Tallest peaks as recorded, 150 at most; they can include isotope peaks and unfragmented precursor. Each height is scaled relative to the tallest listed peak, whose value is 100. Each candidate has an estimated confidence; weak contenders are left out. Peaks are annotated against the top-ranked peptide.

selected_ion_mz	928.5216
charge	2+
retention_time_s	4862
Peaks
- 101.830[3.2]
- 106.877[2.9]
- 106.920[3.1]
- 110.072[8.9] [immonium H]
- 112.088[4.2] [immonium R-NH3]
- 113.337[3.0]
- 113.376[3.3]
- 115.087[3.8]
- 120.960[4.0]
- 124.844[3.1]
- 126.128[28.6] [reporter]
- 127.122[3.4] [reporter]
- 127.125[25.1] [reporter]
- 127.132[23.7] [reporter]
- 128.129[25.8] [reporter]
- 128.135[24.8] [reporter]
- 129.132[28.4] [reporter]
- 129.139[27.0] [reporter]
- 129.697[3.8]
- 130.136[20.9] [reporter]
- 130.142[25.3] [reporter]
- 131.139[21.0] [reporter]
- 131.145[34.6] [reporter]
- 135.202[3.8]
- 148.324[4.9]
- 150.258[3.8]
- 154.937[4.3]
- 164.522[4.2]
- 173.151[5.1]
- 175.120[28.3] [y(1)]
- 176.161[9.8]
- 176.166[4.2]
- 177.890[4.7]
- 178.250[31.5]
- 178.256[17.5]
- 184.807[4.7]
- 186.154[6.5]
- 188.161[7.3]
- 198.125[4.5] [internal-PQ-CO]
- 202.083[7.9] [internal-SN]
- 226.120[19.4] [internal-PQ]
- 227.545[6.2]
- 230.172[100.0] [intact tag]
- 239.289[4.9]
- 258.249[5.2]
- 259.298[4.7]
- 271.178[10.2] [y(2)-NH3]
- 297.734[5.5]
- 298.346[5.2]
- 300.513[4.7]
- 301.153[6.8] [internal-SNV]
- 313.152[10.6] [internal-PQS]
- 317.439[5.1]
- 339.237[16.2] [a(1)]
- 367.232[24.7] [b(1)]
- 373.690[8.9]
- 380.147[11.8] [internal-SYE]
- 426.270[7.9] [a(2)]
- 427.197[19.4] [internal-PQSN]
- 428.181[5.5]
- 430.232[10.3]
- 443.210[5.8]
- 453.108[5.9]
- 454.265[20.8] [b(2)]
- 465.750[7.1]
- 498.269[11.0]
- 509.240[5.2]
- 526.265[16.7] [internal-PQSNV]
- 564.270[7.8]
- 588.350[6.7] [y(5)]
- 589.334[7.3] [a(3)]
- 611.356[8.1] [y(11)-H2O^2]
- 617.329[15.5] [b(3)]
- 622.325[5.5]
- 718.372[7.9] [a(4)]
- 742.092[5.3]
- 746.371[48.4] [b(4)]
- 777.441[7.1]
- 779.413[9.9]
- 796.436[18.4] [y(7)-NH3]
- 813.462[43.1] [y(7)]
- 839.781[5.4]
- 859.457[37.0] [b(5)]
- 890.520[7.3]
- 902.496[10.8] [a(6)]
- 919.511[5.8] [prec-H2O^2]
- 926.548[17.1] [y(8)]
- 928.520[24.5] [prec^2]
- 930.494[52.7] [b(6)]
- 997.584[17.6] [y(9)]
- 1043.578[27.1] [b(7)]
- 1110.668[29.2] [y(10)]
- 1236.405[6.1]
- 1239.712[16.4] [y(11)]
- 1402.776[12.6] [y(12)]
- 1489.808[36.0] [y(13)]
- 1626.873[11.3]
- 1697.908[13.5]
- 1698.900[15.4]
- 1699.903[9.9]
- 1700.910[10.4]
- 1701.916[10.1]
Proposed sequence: (+229.16)-HSYELALPQSNVIR - 99%
Elemental formula: C80[13C]4H135N22[15N]O24; Bond coverage: 9 of 13; Protein match: Phosphoglucomutase (Dhaf_2815, B8FXC0); Location: 511-524; Organism: Desulfitobacterium hafniense; Observed mass: 1855.029 Da; Termini: one end was not made by the enzyme; Stretches of unproven order: P8-Q9, S10-I13

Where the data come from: organism=Desulfitobacterium hafniense DCB-2. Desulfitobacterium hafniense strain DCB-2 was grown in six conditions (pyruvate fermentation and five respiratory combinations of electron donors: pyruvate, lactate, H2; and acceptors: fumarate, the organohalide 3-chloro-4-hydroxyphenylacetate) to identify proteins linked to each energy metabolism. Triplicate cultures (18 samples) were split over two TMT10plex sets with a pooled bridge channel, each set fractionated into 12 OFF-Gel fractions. Sample details: strain: DCB-2; material: cells; extract: OFF-Gel peptide fraction; fraction: 09. Proteins were proteolysed with trypsin. Measured on Orbitrap Fusion Lumos (HCD).